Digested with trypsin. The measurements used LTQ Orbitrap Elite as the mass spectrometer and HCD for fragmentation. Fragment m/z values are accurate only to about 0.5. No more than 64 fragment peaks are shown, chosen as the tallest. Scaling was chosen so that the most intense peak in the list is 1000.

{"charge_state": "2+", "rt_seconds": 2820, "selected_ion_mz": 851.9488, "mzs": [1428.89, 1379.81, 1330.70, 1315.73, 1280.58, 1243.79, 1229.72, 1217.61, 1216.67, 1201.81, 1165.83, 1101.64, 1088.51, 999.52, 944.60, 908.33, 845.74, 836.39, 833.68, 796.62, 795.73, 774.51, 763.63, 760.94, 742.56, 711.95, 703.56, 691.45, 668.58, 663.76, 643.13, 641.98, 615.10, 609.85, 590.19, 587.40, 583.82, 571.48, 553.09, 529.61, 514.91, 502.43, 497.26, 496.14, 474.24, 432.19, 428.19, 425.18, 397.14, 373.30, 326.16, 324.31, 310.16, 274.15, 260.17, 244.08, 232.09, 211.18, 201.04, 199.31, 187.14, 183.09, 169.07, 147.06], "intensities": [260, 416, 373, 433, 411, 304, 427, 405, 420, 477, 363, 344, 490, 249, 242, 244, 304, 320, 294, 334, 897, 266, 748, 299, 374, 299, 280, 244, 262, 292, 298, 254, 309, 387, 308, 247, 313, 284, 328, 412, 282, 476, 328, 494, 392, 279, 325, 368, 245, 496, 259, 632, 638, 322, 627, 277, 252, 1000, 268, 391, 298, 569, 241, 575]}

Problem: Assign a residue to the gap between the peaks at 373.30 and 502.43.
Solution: The interval measures 129.13 and matches glutamate (E), residue mass 129.04.

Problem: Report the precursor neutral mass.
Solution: 1701.883 Da = 2 × (m/z − 1.00728).

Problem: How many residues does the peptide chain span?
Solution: Residue count: 15.

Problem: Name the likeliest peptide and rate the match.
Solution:
- LPLVDM[Oxidation]SDSNLEILK	very strong, 99%

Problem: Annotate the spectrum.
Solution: 211.18 (b2); 795.73 (y14^2); 324.31 (b3); 260.17 (y2); 147.06 (y1); 183.09 (a2); 373.30 (y3); 1088.51 (b10); 502.43 (y4); 1379.81 (y12); 1280.58 (y11); 1330.70 (b12); 1165.83 (y10)